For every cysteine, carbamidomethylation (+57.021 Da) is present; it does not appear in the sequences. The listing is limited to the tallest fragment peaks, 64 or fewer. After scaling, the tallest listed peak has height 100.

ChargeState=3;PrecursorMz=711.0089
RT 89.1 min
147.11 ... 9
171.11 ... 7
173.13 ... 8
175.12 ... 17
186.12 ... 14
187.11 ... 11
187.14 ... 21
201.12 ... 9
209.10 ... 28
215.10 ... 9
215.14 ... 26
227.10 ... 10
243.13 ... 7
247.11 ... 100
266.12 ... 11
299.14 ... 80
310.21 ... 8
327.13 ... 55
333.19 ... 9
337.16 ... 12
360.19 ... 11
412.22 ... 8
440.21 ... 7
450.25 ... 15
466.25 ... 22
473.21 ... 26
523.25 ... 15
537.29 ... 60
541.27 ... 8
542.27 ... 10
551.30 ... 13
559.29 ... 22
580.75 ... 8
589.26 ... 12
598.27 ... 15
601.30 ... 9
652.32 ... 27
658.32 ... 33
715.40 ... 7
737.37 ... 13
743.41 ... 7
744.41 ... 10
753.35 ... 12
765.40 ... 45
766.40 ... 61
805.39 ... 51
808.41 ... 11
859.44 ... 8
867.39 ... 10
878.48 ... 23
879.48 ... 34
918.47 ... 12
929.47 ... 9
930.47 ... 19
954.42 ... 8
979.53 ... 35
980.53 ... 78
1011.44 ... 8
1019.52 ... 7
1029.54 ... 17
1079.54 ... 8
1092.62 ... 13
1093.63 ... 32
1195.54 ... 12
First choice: AHGALTSDNSGTTLFGKPEPM
Est. probability: 0.99
PTMs: none
Formula: C91H143N25O32S
Theoretical neutral mass: 2130.0052 Da
Bonds covered: 16 of 20
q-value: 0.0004
Protein: G protein-regulated inducer of neurite outgrowth 1 (Gprin1, Q3UNH4)
Location: 65-85
Organism: Mus musculus
Peptide ends: one end was not made by the enzyme
Residues whose order the peaks leave open: A1-H2, S7-D8, P18-E19, P20-M21
Fragment matches: 247.11 (y2), 473.21 (y4), 601.30 (y5), 658.32 (y6), 805.39 (y7), 918.47 (y8), 1019.52 (y9), 209.10 (b2), 266.12 (b3), 337.16 (b4), 450.25 (b5), 551.30 (b6), 753.35 (b8), 867.39 (b9), 954.42 (b10), 1011.44 (b11), 1195.54 (b13-H2O), 598.27 (b13-H2O^2), 333.19 (internal FGK), 412.22 (internal GKPE)

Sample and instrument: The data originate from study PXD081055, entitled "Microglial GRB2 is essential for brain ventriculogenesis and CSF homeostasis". Species sampled: Mus musculus. Conditions of this sample: material: whole brain; genotype: wild type (Grb2 fl/fl control). Digestion: trypsin. MS instrument: Q Exactive Plus | fragmentation: HCD.